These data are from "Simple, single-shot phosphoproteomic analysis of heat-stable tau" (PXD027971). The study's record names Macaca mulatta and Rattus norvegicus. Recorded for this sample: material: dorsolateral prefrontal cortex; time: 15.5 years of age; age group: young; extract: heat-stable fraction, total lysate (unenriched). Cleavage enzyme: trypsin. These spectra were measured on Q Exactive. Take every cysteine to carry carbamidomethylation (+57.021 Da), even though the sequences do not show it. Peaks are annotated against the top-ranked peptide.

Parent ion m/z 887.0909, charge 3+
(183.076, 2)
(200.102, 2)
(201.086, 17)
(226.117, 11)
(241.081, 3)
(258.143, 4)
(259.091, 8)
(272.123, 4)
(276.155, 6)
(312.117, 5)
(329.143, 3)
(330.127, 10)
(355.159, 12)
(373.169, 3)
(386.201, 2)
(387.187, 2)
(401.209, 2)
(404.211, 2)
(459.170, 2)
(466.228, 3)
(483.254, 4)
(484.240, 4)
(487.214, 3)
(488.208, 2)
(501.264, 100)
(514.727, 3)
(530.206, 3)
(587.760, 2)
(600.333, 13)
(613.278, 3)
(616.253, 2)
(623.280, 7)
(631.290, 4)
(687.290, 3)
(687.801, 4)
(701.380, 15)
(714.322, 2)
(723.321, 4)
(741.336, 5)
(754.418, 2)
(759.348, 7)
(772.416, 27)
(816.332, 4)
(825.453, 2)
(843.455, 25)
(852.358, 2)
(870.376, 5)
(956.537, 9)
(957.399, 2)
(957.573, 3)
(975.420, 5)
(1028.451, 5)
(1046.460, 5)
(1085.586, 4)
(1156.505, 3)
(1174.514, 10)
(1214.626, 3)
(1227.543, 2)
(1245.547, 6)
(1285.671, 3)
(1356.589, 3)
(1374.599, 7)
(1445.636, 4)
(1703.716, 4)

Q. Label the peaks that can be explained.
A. 183.08 [int. AE-H2O]; 200.10 [int. AQ]; 201.09 [int. AE]; 226.12 [int. PQ]; 241.08 [int. EE-H2O]; 258.14 [y2-H2O]; 259.09 [int. EE]; 272.12 [int. AEA]; 276.16 [y2]; 312.12 [int. EAE-H2O]; 329.14 [int. QAE]; 330.13 [int. EAE]; 355.16 [int. PQE]; 386.20 [y3-H2O]; 387.19 [y3-NH3]; 404.21 [y3]; 459.17 [int. EAEE]; 483.25 [y4-H2O]; 484.24 [b5-H2O]; 501.26 [y4]; 600.33 [y5]; 613.28 [b6-H2O]; 631.29 [b6]; 701.38 [y6]; 741.34 [b8-H2O]; 759.35 [b8]; 772.42 [y7]; 825.45 [y8-H2O]; 843.46 [y8]; 870.38 [b9-H2O]; 956.54 [y9]; 957.40 [b10-H2O]; 975.42 [b10]; 1028.45 [b11-H2O]; 1046.46 [b11]; 1085.59 [y10]; 1156.51 [b12-H2O]; 1174.51 [b12]; 1214.63 [y11]; 1227.54 [b13-H2O]; 1245.55 [b13]; 1285.67 [y12]; 1356.59 [b14-H2O]; 1374.60 [b14]; 1445.64 [b15]; 1703.72 [b17]

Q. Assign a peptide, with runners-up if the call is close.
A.
* IGTETEGAESAQAEAEELAATVPQEK, 99%